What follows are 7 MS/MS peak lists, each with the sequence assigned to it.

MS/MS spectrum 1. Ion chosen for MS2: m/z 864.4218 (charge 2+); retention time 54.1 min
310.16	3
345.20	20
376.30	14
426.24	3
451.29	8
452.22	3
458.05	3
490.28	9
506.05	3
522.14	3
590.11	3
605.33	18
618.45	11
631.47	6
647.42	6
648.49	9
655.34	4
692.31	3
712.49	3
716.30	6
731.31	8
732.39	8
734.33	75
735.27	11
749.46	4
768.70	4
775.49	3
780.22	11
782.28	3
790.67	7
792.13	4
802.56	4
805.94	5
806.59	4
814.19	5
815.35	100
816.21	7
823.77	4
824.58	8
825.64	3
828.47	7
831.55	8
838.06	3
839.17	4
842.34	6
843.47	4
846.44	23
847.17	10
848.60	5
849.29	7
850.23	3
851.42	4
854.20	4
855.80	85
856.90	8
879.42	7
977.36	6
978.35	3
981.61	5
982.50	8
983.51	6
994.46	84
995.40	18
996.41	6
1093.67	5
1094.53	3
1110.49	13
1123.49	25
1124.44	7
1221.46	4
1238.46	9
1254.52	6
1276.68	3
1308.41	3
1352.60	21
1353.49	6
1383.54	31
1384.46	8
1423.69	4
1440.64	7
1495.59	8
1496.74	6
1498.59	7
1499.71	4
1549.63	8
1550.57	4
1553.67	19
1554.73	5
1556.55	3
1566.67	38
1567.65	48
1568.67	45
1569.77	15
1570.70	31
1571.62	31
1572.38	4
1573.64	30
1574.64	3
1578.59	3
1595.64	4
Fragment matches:
- y3 +GIR, 345.20
- y5 +ME, 605.33
- y6 +E, 734.33
- y7 +D, 849.29
- y9 +NF, 1110.49
- y10 +Q, 1238.46
- y11 +N, 1352.60
- b1 +(tmtpro)-A, 376.30
- b2 +N, 490.28
- b3 +Q, 618.45
- b4 +N, 732.39
- b5 +F, 879.42
- b6 +D, 994.46
- b7 +E, 1123.49
- b8 +M, 1254.52
- b9 +E, 1383.54
- b10 +G, 1440.64
- b11 +I, 1553.67
- y6-H2O, 716.30
- y10-NH3, 1221.46
- b6-NH3, 977.36
- b10-NH3, 1423.69
- a5, 851.42
- precursor-H2O 2+, 855.80
- y6 13C, 735.27
- y7 13C, 850.23
- b6 13C, 995.40
- b7 13C, 1124.44
- y11 13C, 1353.49
- b9 13C, 1384.46
- b11 13C, 1554.73
Assignment: (tmtpro)-ANQNFDEMEGIR, probability 0.99
Formula: C66[13C]7H115N19[15N]2O25S

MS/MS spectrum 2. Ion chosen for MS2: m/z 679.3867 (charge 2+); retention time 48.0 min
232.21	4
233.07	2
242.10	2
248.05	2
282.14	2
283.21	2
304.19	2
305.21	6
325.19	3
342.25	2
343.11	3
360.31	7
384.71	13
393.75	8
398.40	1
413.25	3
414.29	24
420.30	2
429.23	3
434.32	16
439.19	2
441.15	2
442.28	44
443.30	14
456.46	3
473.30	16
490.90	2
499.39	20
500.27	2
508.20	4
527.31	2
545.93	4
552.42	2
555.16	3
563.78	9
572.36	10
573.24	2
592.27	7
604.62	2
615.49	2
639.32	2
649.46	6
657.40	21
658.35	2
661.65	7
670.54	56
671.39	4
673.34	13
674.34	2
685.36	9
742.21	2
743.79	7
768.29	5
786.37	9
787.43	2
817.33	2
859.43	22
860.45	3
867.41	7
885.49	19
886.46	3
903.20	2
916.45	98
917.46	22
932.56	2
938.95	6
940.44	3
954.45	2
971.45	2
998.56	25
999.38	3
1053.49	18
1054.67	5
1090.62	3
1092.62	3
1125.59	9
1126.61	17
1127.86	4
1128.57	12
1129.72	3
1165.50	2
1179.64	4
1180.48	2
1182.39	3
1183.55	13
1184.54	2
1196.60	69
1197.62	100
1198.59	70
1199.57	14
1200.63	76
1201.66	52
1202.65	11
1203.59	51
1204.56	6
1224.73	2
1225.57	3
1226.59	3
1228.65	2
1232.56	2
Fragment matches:
- y2 +GR, 232.21
- y3 +Q, 360.31
- y4 +L, 473.30
- y5 +V, 572.36
- y6 +T, 673.34
- y7 +W, 859.43
- y8 +G, 916.45
- b1 +(tmtpro)-H, 442.28
- b2 +G, 499.39
- b3 +W, 685.36
- b4 +T, 786.37
- b4 2+, 393.75
- b5 +V, 885.49
- b6 +L, 998.56
- b7 +Q, 1126.61
- b7 2+, 563.78
- b8 +G, 1183.55
- y3-NH3, 343.11
- b5-H2O, 867.41
- a1, 414.29
- a3, 657.40
- precursor-H2O 2+, 670.54
- b1 13C, 443.30
- b2 13C, 500.27
- y5 13C, 573.24
- y6 13C, 674.34
- b4 13C, 787.43
- y7 13C, 860.45
- b5 13C, 886.46
- y8 13C, 917.46
- b6 13C, 999.38
- b8 13C, 1184.54
Assignment: (tmtpro)-HGWTVLQGR, probability 0.99
Formula: C55[13C]7H97N17[15N]2O15

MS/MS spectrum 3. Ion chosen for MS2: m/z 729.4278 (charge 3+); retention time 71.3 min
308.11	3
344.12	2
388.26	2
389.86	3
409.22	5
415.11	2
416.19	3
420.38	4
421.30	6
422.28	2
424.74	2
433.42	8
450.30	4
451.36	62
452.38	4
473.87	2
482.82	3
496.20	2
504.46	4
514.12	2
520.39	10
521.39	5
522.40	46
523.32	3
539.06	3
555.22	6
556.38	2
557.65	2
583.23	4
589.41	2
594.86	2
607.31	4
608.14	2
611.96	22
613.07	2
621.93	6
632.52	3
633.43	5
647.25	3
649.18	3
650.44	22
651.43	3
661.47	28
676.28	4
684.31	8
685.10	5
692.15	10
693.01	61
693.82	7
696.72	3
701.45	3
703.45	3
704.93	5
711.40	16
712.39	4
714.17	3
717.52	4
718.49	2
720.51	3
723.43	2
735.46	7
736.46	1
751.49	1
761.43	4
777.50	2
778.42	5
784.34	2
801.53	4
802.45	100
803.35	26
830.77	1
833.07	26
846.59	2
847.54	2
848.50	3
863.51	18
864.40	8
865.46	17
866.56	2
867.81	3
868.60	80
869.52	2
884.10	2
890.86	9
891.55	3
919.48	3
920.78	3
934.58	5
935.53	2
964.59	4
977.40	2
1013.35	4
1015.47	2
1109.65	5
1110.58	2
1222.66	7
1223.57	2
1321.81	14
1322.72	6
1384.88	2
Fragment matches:
- y1 +K(tmtpro), 451.36
- y2 +A, 522.40
- y3 +Q, 650.44
- y4 +Q, 778.42
- y5 +S, 865.46
- y6 +V, 964.59
- y10, 1384.88
- y10 2+, 693.01
- y14 2+, 884.10
- b1 +(tmtpro)-D, 420.38
- b4 +PEG, 703.45
- b5 +V, 802.45
- b8 +PPL, 1109.65
- b9 +L, 1222.66
- b9 2+, 611.96
- b10 +V, 1321.81
- b10 2+, 661.47
- b11 2+ +S, 704.93
- b13 2+ +QQ, 833.07
- b14 2+ +A, 868.60
- y3-NH3, 633.43
- y4-NH3, 761.43
- y5-H2O, 847.54
- y5-NH3, 848.50
- y5 2+ or y1-H2O, 433.42
- y1 13C, 452.38
- y2 13C, 523.32
- y3 13C, 651.43
- b5 13C, 803.35
- y5 13C, 866.56
- b8 13C, 1110.58
- b9 13C, 1223.57
- b10 13C, 1322.72
Assignment: (tmtpro)-DPEGVPPLLVSQQAK(tmtpro), probability 0.99
Formula: C86[13C]14H166N20[15N]4O29

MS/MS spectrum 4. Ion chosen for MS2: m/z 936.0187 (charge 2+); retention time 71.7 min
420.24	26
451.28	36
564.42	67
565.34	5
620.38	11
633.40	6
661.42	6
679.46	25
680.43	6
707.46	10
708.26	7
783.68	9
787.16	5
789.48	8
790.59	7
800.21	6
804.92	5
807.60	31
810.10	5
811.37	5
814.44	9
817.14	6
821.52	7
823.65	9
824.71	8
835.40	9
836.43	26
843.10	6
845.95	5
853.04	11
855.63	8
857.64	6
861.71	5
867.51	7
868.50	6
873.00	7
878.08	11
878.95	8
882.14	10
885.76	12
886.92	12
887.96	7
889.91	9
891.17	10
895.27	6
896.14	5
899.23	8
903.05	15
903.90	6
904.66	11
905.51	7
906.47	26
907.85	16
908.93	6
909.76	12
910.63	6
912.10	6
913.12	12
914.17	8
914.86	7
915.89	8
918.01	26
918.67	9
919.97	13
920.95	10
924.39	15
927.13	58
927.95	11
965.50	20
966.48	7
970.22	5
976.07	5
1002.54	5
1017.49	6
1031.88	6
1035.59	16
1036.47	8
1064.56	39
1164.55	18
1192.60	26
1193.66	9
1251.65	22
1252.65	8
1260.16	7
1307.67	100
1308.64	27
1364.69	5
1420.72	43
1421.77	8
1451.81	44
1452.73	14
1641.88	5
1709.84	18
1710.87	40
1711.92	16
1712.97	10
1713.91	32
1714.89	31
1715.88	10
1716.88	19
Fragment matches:
- y1 +K(tmtpro), 451.28
- y2 +L, 564.42
- y3 +D, 679.46
- y4 +Q, 807.60
- y5 +V, 906.47
- y6 +E, 1035.59
- y7 +E, 1164.55
- y8 +S, 1251.65
- y9 +L, 1364.69
- y10 +S, 1451.81
- b1 +(tmtpro)-D, 420.24
- b3 +SL, 620.38
- b4 +S, 707.46
- b5 +E, 836.43
- b6 +E, 965.50
- b7 +V, 1064.56
- b8 +Q, 1192.60
- b9 +D, 1307.67
- b10 +L, 1420.72
- y3-H2O, 661.42
- y4-H2O, 789.48
- y6-H2O, 1017.49
- precursor-H2O 2+, 927.13
- y2 13C, 565.34
- y3 13C, 680.43
- b6 13C, 966.48
- y6 13C, 1036.47
- b8 13C, 1193.66
- y8 13C, 1252.65
- b9 13C, 1308.64
- b10 13C, 1421.77
- y10 13C, 1452.73
Assignment: (tmtpro)-DSLSEEVQDLK(tmtpro), probability 0.99
Formula: C68[13C]14H137N15[15N]4O29

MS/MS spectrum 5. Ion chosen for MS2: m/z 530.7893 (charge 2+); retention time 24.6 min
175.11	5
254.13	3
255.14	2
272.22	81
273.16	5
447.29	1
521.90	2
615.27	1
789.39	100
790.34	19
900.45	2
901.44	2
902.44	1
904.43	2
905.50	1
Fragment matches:
- y1 +R, 175.11
- y2 +P, 272.22
- b5, 789.39
- y2-H2O, 254.13
- b5 13C, 790.34
Assignment: (tmtpro)-TNPGDPR, probability 0.90
Formula: C38[13C]7H74N12[15N]2O15

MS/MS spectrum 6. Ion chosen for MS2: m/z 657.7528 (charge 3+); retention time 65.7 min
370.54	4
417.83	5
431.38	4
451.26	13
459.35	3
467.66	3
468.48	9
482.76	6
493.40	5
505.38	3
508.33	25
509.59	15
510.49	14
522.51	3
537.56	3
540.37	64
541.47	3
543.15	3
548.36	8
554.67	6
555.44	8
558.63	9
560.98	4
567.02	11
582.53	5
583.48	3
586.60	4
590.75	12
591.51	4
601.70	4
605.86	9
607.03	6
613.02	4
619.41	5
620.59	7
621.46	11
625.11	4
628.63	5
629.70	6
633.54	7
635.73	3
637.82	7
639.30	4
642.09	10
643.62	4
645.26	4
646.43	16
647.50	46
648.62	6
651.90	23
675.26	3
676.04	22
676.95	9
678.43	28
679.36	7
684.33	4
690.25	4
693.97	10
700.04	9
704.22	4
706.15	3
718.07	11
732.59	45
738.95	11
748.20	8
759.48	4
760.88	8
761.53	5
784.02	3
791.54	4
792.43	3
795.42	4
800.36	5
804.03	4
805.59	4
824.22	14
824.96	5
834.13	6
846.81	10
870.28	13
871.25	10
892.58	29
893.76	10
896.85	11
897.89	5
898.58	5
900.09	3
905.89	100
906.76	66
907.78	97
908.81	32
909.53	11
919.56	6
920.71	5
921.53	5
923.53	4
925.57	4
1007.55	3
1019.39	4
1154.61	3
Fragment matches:
- y1 +K(tmtpro), 451.26
- y2 +G, 508.33
- y3 +I, 621.46
- y4 +G, 678.43
- y5 +L, 791.54
- y6 +T, 892.58
- y7 +D, 1007.55
- b4 2+, 540.37
- b5 2+ +T, 590.75
- b6 2+ +L, 647.50
- b7 2+ +G, 676.04
- b8 2+ +I, 732.59
- b9 2+ +G, 760.88
- precursor-H2O 3+, 651.90
- y4 13C, 679.36
- y6 13C, 893.76
Assignment: (tmtpro)-NLK(tmtpro)DTLGIGK(tmtpro), probability 0.98
Formula: C70[13C]21H158N16[15N]6O24

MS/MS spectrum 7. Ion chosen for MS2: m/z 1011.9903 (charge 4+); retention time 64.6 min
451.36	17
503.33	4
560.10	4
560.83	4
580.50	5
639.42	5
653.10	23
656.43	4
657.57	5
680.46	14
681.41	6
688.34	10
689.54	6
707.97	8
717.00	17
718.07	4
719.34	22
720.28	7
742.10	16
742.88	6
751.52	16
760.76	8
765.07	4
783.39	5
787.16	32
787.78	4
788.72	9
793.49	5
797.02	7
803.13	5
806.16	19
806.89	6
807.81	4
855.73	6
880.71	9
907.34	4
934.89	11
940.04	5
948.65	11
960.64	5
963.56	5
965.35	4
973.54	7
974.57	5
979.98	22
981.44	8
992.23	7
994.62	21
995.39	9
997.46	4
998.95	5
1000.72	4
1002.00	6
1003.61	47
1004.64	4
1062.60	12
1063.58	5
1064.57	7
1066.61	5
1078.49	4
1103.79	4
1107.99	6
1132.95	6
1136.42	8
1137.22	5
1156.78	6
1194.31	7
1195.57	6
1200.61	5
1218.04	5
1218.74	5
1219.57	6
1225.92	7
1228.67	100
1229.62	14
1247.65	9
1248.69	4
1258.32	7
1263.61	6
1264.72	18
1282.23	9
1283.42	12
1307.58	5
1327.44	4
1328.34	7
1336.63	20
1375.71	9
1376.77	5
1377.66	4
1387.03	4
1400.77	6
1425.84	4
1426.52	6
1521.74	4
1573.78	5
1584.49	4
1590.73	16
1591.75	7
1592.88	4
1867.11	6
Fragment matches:
- y1 +K(tmtpro), 451.36
- y3 +TQ, 680.46
- y4 +L, 793.49
- y5 +S, 880.71
- y8 +PSM, 1195.57
- y11 2+ +GDD, 742.10
- y14 2+ +WVQ, 948.65
- y19 2+, 1136.42
- y22 2+ +APS, 1263.61
- b4, 719.34
- b7 +SQQ, 1062.60
- b9 +GQ, 1247.65
- b10 2+ +G, 653.10
- b11 +A, 1375.71
- b11 2+, 688.34
- b12 2+ +G, 717.00
- b14 +SA, 1590.73
- b24 2+, 1282.23
- y6-NH3, 994.62
- b14-NH3, 1573.78
- b14-H2O 2+, 787.16
- y12 2+ or b5, 806.16
- y3 13C, 681.41
- b4 13C, 720.28
- b7 13C, 1063.58
- b9 13C, 1248.69
- b11 13C, 1376.77
- b14 13C, 1591.75
Assignment: (tmtpro)-EEGVSQQGQGAGSAPSGSGSSWVQGDDPSMSLTQK(tmtpro), probability 0.99
Formula: C155[13C]14H268N44[15N]4O64S

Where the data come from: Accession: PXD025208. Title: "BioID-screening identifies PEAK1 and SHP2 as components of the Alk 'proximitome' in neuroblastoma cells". Species: Homo sapiens. The study used BioID proximity labelling to identify proteins near the receptor tyrosine kinase ALK in neuroblastoma cells. Cells expressing inducible ALK-BirA* fusions were stimulated with ALKAL ligands with or without the ALK inhibitor lorlatinib. Biotinylated proteins were pulled down and quantified by TMT multiplexing. The sample: strain: neuroblastoma cell line expressing inducible ALK-BirA*; material: cells; extract: streptavidin pull-down of biotinylated proteins. Proteins were proteolysed with trypsin. Mass spectrometer Orbitrap Fusion Lumos, fragmentation CID. The fragment scans are low resolution (about ±0.5 m/z).